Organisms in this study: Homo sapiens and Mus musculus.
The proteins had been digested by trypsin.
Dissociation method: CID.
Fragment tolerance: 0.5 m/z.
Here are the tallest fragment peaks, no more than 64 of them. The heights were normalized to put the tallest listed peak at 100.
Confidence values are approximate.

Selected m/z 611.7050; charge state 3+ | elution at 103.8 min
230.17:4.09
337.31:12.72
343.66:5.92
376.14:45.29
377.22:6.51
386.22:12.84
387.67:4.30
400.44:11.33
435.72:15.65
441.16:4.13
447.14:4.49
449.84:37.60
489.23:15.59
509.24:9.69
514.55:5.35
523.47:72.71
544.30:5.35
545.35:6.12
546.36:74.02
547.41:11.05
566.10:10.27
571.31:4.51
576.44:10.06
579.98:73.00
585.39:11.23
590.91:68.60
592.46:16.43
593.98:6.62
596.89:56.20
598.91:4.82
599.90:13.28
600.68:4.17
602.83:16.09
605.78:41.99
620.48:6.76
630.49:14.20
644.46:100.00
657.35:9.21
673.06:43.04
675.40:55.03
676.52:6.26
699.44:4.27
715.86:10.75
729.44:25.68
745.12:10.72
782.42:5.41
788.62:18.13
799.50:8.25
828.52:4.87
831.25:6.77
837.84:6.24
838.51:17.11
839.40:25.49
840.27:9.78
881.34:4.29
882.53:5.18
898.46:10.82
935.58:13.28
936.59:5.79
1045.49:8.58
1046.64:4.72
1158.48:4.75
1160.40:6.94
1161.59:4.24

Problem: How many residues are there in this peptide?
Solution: A total of 12 residues.

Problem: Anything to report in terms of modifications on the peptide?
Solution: Yes. The peptide carries the following: a TMT 6/10/11-plex tag on the N-terminus and a TMT 6/10/11-plex tag on K12.

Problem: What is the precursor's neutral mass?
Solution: 1832.093 Da, i.e. (m/z − 1.00728) × 3.

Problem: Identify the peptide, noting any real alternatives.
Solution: (+229.16)-DRGQLVFLEGLK(+229.16) - 99%

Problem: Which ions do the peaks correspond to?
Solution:
343.66	b4(2+)
376.14	y1
377.22	y1 iso1
400.44	b5(2+)
449.84	b6(2+)
489.23	y2
523.47	b7(2+)
546.36	y3
547.41	y3 iso1
579.98	b8(2+)
605.78	precursor-H2O(3+)
644.46	b9(2+)
657.35	y4-H2O
673.06	b10(2+)
675.40	y4
676.52	y4 iso1
729.44	b11(2+)
745.12	y11(2+)
782.42	b5-NH3
788.62	y5
799.50	b5
898.46	b6
935.58	y6
936.59	y6 iso1
1045.49	b7
1046.64	b7 iso1
1158.48	b8

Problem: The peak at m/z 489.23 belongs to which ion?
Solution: m/z 489.23 = y2; the last 2 residues (LK), charge 1+.